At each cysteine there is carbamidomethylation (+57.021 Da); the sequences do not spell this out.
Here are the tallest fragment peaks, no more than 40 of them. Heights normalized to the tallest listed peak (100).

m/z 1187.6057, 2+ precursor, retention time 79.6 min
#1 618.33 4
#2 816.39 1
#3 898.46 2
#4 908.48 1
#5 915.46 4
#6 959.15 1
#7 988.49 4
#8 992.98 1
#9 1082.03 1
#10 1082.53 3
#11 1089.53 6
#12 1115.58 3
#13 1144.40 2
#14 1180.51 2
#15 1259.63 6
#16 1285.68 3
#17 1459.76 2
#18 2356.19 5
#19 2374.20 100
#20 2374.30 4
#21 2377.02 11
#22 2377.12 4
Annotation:
618.33: y5
988.49: y9
1089.53: y10
1259.63: y12
1459.76: y14
816.39: b8
915.46: b9
1115.58: b11
1285.68: b13
2374.20: precursor
Candidate: VIGMQGTEVTVGITPDASCIIGR, very likely
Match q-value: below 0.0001 | Measured neutral mass: 2373.197 Da

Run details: The protein sample was treated with trypsin for digestion. Instrument used: timsTOF Pro.